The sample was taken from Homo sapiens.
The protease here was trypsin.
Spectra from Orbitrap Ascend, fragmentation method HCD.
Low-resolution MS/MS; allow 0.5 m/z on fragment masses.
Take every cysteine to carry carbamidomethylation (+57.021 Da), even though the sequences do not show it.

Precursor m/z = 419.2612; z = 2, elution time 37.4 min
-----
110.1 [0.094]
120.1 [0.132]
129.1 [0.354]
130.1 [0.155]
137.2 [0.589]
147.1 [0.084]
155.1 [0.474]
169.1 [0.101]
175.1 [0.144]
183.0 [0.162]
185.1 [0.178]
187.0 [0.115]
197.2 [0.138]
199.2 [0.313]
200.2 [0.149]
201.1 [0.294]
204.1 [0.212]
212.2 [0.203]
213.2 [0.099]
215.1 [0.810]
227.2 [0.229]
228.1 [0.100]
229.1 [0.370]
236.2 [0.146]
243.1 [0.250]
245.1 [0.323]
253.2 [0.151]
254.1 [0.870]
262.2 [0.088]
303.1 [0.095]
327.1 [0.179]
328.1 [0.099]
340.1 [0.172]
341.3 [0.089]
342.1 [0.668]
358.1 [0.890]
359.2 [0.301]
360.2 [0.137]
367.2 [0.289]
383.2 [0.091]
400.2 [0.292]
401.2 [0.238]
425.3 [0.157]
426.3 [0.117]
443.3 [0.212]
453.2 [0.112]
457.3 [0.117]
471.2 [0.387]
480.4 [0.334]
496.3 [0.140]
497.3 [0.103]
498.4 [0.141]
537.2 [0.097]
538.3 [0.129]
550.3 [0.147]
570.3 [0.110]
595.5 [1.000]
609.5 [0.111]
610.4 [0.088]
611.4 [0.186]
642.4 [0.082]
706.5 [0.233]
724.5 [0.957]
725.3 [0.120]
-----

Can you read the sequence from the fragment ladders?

Taking the precursor at m/z 419.2612 with its charge of 2+, we get a neutral mass of 836.508 Da.

y ions, from the C-terminus, starting at water plus a proton (19.018):
y? 155.1: +136.1 = a stretch of undetermined residues
y? 254.1: +99.0 = V
y? 367.2: +113.1 = L/I
y? 480.4: +113.2 = L/I
y? 595.5: +115.1 = D
y? 724.5: +129.0 = E
Last y ion to whole peptide (MH+): 113.0 = L/I

From a start of one proton (1.007), the b ions read from the N-terminal end:
b2 243.1: +242.1 = a gap that fits E + L/I, or K/Q + N (order open)
b3 358.1: +115.0 = D
b4 471.2: +113.1 = L/I
Delta (MH+ - H2O - last b): 348.3 = a stretch of undetermined residues

These steps get as far as LEDLLV[136.1 Da], leaving the gaps open. L = Leu or Ile.

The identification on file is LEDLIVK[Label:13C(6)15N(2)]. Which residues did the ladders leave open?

136.1 Da is K[Label:13C(6)15N(2)], whose residues add up to 136.109.
Peptide mass: 836.510 Da (calculated).

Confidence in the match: confident
Marked peaks: 595.5: y5, 724.5: y6, 358.1: b3, 254.1: y2, 215.1: a2, 137.2: y1-18, 155.1: y1, 471.2: b4, 480.4: y4, 359.2: b3 M+1, 367.2: y3, 243.1: b2, 340.1: b3-18, 236.2: y2-18, 453.2: b4-18